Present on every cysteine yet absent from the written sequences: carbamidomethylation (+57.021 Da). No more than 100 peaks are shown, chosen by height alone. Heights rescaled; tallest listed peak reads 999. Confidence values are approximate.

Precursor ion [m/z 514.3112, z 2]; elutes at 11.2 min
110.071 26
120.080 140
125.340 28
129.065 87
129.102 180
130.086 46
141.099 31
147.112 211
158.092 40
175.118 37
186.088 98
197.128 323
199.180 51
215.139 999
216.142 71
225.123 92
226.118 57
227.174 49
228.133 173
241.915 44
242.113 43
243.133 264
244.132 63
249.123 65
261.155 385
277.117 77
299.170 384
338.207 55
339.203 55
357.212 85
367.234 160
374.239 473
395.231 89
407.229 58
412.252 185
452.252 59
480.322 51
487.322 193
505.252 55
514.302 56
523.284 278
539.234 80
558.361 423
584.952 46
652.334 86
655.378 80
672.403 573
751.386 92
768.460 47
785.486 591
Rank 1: EILNAILNK [0.99]
Elemental formula: C46H82N12O14
Matched intensity: 77%
Bonds covered: 7 of 8
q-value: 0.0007
Observed mass: 1026.608 Da
Order not shown by the fragments: E1-I2
Assignments:
a2: 215.139
y7: 785.486
y6: 672.403
y3: 374.239
y5: 558.361
y2: 261.155
int(LNA): 299.170
b5-H2O: 523.284
b2: 243.133
y1: 147.112
y4: 487.322
int(ILNA): 412.252
y1-H2O: 129.102
int(LN): 228.133
int(NA): 186.088
b2-H2O: 225.123
y3-NH3: 357.212
y6-NH3: 655.378
a2 isotope: 216.142
y2-NH3: 244.132
b4-H2O: 452.252
b3-H2O: 338.207
int(IL-CO): 199.180
int(IL): 227.174
y7-NH3: 768.460
y1-NH3: 130.086
int(NA-CO): 158.092

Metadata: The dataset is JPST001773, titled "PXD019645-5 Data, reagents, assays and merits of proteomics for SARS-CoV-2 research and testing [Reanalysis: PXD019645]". Enzyme: trypsin. Source instrument: Orbitrap Fusion Lumos.